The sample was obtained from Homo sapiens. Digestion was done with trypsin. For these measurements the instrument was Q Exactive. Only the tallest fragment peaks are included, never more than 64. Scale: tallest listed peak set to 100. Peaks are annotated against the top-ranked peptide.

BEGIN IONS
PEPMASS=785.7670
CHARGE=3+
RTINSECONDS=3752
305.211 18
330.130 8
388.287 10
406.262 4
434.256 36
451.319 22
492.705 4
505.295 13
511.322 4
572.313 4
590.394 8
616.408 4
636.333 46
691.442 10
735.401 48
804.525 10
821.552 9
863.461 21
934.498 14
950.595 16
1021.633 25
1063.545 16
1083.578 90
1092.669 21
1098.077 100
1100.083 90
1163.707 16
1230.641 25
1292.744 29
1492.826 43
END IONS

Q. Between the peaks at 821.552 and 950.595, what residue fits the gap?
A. Subtraction gives 129.043, which matches the residue mass of glutamate (E) (129.043).

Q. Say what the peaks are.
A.
b4	735.401
b3	636.333
y11	1492.826
b1	434.256
y9	1292.744
y6	1021.633
y1	451.319
b5	863.461
y7	1092.669
y8	1163.707
b7	1063.545
y5	950.595
b6	934.498
b2	505.295
y3-NH3	691.442
y4-NH3	804.525
y4	821.552
y2-NH3	590.394
internal AEE	330.130
a1	406.262
y6²⁺	511.322

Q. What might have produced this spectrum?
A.
1. (+304.21)-EAMVQAEEAAAEITRK(+304.21)	0.99

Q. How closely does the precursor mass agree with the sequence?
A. Against the calculated m/z of 785.7660, the error is +1.3 ppm.

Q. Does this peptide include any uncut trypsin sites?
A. Cleavage did not occur after R15; the total is 1.